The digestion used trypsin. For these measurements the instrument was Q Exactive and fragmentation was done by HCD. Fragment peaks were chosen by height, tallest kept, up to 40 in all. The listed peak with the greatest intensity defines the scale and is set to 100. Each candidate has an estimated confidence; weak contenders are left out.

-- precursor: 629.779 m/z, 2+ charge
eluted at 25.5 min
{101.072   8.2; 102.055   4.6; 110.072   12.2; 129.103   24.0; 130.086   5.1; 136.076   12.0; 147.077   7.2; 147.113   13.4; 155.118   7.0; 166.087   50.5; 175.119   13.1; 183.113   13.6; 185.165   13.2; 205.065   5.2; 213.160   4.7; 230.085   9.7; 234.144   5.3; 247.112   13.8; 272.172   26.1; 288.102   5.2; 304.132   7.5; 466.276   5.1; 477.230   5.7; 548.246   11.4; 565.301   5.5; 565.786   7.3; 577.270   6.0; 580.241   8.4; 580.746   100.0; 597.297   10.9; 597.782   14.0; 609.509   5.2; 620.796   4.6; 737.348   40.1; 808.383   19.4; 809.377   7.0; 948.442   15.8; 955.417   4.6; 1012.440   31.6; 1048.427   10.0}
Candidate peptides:
#1 VM[Oxidation]GM[Oxidation]APYGDASK (confidence 0.99)
Chemical formula: C52H83N13O19S2
Matched intensity: 40%
Bond coverage: 8 of 11
Peak annotations: y1-H2O (129.103), y1-NH3 (130.086), immonium Y (136.076), y1 (147.113), b2-CH4SO (183.113), y2 (234.144), b2 (247.112), b3 (304.132), y5 (477.230), y11-CH4SO++ (548.246), y11++ (580.241), y7 (737.348), y8 (808.383), y10-CH4SO (948.442), y9 (955.417), y10 (1012.440)